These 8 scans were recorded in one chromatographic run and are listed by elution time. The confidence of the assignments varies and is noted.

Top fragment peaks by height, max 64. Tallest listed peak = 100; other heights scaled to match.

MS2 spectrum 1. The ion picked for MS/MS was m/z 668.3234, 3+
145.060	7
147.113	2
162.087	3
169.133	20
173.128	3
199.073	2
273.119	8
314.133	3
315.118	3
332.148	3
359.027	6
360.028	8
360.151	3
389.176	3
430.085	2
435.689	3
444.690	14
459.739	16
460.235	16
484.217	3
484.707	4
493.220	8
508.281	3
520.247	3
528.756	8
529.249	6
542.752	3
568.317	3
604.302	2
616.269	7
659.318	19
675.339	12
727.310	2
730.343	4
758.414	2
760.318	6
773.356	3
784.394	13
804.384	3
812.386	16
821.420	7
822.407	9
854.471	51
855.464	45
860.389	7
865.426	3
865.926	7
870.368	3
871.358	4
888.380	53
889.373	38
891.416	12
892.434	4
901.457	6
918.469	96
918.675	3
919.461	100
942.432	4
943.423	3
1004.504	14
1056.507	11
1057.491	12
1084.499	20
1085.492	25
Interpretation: SGQSEDRQPVPGQQM[+15.9949]TLK via the M+1 peak 30%; SGQSEDRQPVPGQ[+0.9840]QM[+15.9949]TLK 20%; SGQSEDRQPVPGQQ[+0.9840]M[+15.9949]TLK 20%
Peak annotations, taking the likeliest candidate:
145.060: b2
147.113: y1
273.119: b3
360.151: b4
435.689: b8-H2O++
444.690: b8++
459.739: y8++
484.217: b9-H2O++
484.707: b9-NH3++
493.220: b9++
508.281: y4
542.752: b10++
760.318: b7
804.384: y7-NH3
821.420: y7
854.471: y8-CH4SO
860.389: a8
865.426: y15++
865.926: y15++ isotope
870.368: b8-H2O
871.358: b8-NH3
888.380: b8
918.469: y8
1056.507: a10
1084.499: b10

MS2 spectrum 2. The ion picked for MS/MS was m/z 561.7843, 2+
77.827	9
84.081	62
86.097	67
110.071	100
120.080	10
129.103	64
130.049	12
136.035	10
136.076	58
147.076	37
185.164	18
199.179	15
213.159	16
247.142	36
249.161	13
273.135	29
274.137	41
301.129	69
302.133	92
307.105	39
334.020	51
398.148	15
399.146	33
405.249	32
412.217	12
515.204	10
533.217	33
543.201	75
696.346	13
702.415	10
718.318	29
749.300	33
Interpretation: KIYPTVNC[+57.0215]Q 98%
Peak annotations:
84.081: imm. K-NH3
86.097: imm. L/I
130.049: y1-NH3
136.076: imm. Y
147.076: y1
307.105: y2
405.249: b3
412.217: int(PTVN)
702.415: b6
718.318: y6

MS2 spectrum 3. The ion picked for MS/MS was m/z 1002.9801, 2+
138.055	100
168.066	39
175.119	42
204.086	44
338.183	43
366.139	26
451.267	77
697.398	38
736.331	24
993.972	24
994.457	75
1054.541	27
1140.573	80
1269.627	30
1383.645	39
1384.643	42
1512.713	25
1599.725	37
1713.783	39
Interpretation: KYNSQN[+0.9840]Q[+0.9840]SNNQFVLYR 40%; KYNSQN[+0.9840]QSNNQ[+0.9840]FVLYR 30%; KYNSQ[+0.9840]NQ[+0.9840]SNNQFVLYR 10%; KYNSQN[+0.9840]QSNN[+0.9840]QFVLYR 5%
The site of the modification is ambiguous.
Peak annotations, taking the likeliest candidate:
175.119: y1
338.183: y2
451.267: y3
697.398: y5
736.331: b6
993.972: precursor-H2O++
994.457: precursor-NH3++
1140.573: y9
1269.627: y10
1384.643: y11
1512.713: y12
1599.725: y13
1713.783: y14

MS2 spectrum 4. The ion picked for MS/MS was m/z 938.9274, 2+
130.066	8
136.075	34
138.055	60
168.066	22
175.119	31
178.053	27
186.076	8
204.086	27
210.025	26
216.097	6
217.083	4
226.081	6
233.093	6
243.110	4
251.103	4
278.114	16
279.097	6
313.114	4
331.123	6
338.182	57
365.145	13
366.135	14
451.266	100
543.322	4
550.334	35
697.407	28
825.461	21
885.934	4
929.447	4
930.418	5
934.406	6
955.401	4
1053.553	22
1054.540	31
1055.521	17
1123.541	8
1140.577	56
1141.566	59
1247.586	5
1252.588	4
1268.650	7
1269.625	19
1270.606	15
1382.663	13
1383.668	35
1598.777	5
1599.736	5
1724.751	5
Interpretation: YNSQ[+0.9840]NQSNN[+0.9840]QFVLYR 35%; YNSQ[+0.9840]NQ[+0.9840]SNNQFVLYR 35%; YNSQ[+0.9840]NQSN[+0.9840]NQFVLYR 15%
The site of the modification is ambiguous.
Peak annotations, taking the likeliest candidate:
136.075: imm. Y
175.119: y1
216.097: int(QS)
217.083: int(SQ[+0.9840])
243.110: int(NQ)
278.114: b2
313.114: int(NSQ[+0.9840]-H2O)
331.123: int(NSQ[+0.9840])
338.182: y2
365.145: b3
451.266: y3
550.334: y4
697.407: y5
825.461: y6
930.418: precursor-NH3++
1054.540: y8
1123.541: y9-H2O
1141.566: y9
1252.588: y10-NH3
1269.625: y10
1383.668: y11
1599.736: y13

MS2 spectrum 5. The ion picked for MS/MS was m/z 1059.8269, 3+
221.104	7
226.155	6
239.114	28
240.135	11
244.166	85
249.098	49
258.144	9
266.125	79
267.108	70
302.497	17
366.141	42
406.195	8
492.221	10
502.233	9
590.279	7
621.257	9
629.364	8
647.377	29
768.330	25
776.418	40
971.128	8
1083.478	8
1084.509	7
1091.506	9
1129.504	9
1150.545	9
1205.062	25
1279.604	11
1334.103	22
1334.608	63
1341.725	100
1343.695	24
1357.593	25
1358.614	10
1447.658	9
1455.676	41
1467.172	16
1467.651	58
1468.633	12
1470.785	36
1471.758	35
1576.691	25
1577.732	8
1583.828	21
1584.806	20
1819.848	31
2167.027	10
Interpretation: HQPQ[+0.9840]EFPTYVEPTNDEIC[+57.0215]EAFRKDPK via the M+1 peak 90%
Peak annotations:
226.155: y2-H2O
244.166: y2
249.098: b2-NH3
266.125: b2
492.221: b4
590.279: int(PTYVE)
621.257: b5
768.330: b6
1129.504: b9
1150.545: y9
1205.062: y20++
1334.103: y22-H2O++
1334.608: y22-NH3++
1357.593: b11
1447.658: y24-NH3++
1467.172: b24++
1819.848: y15

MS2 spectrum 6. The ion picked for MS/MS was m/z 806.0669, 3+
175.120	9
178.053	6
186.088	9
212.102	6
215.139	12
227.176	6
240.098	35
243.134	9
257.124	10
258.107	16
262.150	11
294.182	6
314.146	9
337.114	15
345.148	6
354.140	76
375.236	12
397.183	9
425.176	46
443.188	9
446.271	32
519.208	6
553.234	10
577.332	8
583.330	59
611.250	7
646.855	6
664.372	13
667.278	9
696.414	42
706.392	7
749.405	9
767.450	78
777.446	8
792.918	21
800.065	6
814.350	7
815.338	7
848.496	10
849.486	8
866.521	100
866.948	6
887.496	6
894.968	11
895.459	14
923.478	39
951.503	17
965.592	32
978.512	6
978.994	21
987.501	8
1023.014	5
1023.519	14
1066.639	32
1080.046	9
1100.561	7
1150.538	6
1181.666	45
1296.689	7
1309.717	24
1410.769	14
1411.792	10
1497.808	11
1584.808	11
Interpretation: Q[+0.9840]QNAQGGFSSTQDTVVALHALSR 90%; QQ[+0.9840]NAQGGFSSTQDTVVALHALSR 5%
The site of the modification is ambiguous.
Peak annotations, taking the likeliest candidate:
175.120: y1
186.088: int(NA)
240.098: b2-H2O
257.124: int(AQG)
258.107: b2
262.150: y2
314.146: int(QNA)
354.140: b3-H2O
375.236: y3
425.176: b4-H2O
443.188: b4
446.271: y4
553.234: b5-H2O
583.330: y5
611.250: b6-NH3
646.855: y12-NH3++
667.278: b7-H2O
696.414: y6
749.405: y14++
767.450: y7
792.918: y15++
800.065: precursor-H2O+++
814.350: b8-H2O
815.338: b8-NH3
848.496: y8-H2O
849.486: y8-NH3
866.521: y8
894.968: y17++
923.478: y18++
965.592: y9
978.512: y19-H2O++
978.994: y19-NH3++
987.501: y19++
1023.014: y20++
1066.639: y10
1080.046: y21++
1181.666: y11
1309.717: y12
1410.769: y13
1497.808: y14
1584.808: y15

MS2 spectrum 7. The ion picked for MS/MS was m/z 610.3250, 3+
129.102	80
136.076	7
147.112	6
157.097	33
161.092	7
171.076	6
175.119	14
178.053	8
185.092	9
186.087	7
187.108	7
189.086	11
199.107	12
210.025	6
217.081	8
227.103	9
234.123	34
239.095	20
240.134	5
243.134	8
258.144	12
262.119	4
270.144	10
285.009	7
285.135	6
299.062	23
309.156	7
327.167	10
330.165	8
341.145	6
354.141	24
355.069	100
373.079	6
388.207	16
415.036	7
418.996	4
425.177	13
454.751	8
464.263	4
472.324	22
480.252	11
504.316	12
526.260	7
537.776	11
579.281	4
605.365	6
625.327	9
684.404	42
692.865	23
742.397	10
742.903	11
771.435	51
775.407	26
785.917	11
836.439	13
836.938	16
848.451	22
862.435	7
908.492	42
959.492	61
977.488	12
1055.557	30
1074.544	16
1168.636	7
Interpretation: GSVTFNGKFYPAGDVLR via the M+1 peak 45%
Peak annotations:
136.076: imm. Y
175.119: y1
327.167: b4-H2O
742.397: y13++
742.903: y13++ isotope

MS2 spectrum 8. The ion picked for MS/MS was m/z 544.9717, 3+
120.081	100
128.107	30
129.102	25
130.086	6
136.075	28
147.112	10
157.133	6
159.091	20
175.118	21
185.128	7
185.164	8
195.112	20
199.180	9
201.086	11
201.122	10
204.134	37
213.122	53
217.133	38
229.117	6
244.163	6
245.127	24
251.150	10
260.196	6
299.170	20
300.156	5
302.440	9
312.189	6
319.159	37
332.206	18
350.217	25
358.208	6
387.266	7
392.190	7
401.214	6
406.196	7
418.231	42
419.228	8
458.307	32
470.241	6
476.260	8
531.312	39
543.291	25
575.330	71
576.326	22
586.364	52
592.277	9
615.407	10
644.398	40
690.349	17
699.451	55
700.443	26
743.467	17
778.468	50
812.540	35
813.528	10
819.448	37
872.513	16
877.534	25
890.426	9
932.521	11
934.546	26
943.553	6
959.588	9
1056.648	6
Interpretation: QGIPFFAQ[+0.9840]VLLVDGK 98%
Peak annotations:
120.081: imm. F
129.102: y1-H2O
130.086: y1-NH3
147.112: y1
204.134: y2
299.170: b3
300.156: int(AQ[+0.9840]V)
319.159: y3
358.208: int(IPF)
418.231: y4
531.312: y5
543.291: b5
592.277: int(PFFAQ[+0.9840])
644.398: y6
690.349: b6
743.467: y7
872.513: y8
890.426: b8
943.553: y9

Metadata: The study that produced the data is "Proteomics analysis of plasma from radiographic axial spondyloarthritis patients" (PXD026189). Source organism: Homo sapiens. Sample details: material: depleted plasma; treatment: adalimumab; clinical group: axial spondyloarthritis, responder. Digestion was done with trypsin. Data acquired on Q Exactive HF.